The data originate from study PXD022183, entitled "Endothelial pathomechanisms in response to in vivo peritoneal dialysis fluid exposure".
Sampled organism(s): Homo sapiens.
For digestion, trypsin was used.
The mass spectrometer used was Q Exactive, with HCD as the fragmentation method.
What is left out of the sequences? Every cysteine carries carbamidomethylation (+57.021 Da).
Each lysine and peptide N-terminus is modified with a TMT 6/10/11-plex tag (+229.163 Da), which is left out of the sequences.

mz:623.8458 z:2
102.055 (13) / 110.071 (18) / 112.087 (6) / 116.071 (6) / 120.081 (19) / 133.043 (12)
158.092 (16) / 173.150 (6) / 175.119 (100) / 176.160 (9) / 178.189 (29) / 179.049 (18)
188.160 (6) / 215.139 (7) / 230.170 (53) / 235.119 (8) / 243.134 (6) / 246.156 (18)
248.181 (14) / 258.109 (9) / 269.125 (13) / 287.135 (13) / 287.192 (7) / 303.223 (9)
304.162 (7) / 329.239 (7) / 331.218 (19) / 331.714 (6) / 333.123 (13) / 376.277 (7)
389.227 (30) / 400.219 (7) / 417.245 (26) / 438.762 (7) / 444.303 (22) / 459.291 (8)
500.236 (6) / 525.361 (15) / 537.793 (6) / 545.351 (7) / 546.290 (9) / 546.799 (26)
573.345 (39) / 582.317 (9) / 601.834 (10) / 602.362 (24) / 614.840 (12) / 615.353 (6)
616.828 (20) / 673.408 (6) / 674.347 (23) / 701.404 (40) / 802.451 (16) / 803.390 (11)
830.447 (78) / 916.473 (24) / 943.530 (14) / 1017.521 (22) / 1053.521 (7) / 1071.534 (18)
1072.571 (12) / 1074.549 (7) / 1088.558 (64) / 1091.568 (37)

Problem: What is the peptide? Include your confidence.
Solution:
#1 TLEQEIER: firm, 99%

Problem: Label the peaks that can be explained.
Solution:
102.055 → Imm-E
112.087 → Imm-R-NH3
158.092 → y1-NH3
175.119 → y1
215.139 → internal-LE-CO
230.170 → cleaved tag
243.134 → internal-LE
258.109 → internal-EQ
287.135 → y2-NH3
303.223 → a1
304.162 → y2
331.218 → b1
400.219 → y3-NH3
417.245 → y3
444.303 → b2
500.236 → internal-LEQE
545.351 → a3
546.290 → y4
573.345 → b3
614.840 → p-H2O(2+)
673.408 → a4
674.347 → y5
701.404 → b4
802.451 → a5
803.390 → y6
830.447 → b5
916.473 → y7
943.530 → b6
1072.571 → b7

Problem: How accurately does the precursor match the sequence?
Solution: Theory gives m/z 623.8457; the error is then +0.2 ppm.